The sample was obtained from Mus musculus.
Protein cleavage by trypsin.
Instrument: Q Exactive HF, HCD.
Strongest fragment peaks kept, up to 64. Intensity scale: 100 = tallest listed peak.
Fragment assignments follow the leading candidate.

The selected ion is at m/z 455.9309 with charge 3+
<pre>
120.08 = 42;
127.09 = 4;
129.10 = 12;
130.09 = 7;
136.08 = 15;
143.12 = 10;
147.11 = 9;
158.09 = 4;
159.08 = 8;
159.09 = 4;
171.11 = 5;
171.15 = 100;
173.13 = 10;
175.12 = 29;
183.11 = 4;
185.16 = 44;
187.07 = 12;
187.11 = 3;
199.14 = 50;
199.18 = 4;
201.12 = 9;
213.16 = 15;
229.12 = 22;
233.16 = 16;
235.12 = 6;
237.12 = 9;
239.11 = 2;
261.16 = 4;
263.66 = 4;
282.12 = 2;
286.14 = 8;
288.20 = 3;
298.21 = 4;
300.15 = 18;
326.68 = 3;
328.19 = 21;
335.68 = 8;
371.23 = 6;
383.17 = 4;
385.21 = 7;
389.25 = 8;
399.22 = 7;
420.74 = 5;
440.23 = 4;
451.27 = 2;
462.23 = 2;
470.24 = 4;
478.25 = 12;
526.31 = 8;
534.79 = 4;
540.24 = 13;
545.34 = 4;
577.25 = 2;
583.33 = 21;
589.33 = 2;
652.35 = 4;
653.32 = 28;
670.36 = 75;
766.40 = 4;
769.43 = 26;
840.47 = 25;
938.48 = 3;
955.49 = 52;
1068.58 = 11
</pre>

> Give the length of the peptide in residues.
Residue count: 13.

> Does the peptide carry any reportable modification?
No reportable modification.

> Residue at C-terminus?
R = arginine.

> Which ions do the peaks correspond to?
m/z 175.12: y1 +R
m/z 288.20: y2 +L
m/z 389.25: y3 +T
m/z 526.31: y4 +H
m/z 263.66: y4(2+)
m/z 583.33: y5 +G
m/z 670.36: y6 +S
m/z 335.68: y6(2+)
m/z 769.43: y7 +V
m/z 385.21: y7(2+)
m/z 840.47: y8 +A
m/z 420.74: y8(2+)
m/z 955.49: y9 +D
m/z 478.25: y9(2+)
m/z 1068.58: y10 +L
m/z 534.79: y10(2+)
m/z 199.14: b2 +VV
m/z 298.21: b3 +V
m/z 158.09: y1-NH3
m/z 652.35: y6-H2O
m/z 326.68: y6-H2O(2+)
m/z 171.15: a2
m/z 143.12: int. AV-CO
m/z 159.08: int. DA-CO
m/z 171.11: int. AV
m/z 185.16: int. VL-CO
m/z 187.07: int. DA
m/z 187.11: int. VS
m/z 201.12: int. LD-CO
m/z 213.16: int. VL
m/z 229.12: int. LD
m/z 239.11: int. HT
m/z 282.12: int. SGH
m/z 286.14: int. DAV
m/z 300.15: int. LDA
m/z 328.19: int. VLD
m/z 383.17: int. SGHT
m/z 399.22: int. VLDA

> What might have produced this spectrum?
VVVLDAVSGHTLR 0.99

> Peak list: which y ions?
y1, y2, y3, y4, y5, y6, y7, y8, y9 and y10.

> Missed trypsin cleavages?
No missed sites.